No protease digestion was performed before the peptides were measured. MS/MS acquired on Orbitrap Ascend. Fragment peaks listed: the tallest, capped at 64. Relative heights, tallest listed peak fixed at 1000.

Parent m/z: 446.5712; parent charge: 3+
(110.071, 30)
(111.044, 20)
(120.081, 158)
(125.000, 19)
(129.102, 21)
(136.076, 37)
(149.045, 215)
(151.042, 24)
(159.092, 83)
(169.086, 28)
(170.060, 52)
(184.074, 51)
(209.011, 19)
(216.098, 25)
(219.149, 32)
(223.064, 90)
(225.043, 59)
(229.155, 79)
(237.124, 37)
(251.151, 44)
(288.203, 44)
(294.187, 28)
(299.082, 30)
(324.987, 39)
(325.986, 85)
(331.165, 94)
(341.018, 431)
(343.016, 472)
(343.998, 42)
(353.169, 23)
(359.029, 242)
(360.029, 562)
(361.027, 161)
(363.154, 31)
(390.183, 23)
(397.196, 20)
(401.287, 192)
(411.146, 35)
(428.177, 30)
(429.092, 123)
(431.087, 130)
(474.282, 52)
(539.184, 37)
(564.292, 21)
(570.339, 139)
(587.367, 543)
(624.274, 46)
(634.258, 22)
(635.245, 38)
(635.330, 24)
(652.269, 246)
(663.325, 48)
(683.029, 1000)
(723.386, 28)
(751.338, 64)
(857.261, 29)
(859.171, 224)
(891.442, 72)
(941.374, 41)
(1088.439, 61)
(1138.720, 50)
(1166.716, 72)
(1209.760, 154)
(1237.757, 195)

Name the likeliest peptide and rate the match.
IHNDDGVWLRL, very strong

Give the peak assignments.
288.203 = y(2), 401.287 = y(3), 587.367 = y(4), 294.187 = y(4)++, 251.151 = b(2), 652.269 = b(6), 751.338 = b(7), 570.339 = y(4)-NH3, 634.258 = b(6)-H2O, 635.245 = b(6)-NH3, 624.274 = a(6), 110.071 = H immonium, 159.092 = W immonium

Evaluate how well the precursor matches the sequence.
Theoretical m/z 446.5702; mass error +2.2 ppm.

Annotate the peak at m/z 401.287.
Peak at m/z 401.287, assigned y(3): the last 3 residues (LRL), charge 1+.

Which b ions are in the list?
b2, b6 and b7.

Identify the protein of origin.
E3 ubiquitin-protein ligase MYCBP2 (MYCBP2, O75592), residues 2507 to 2517.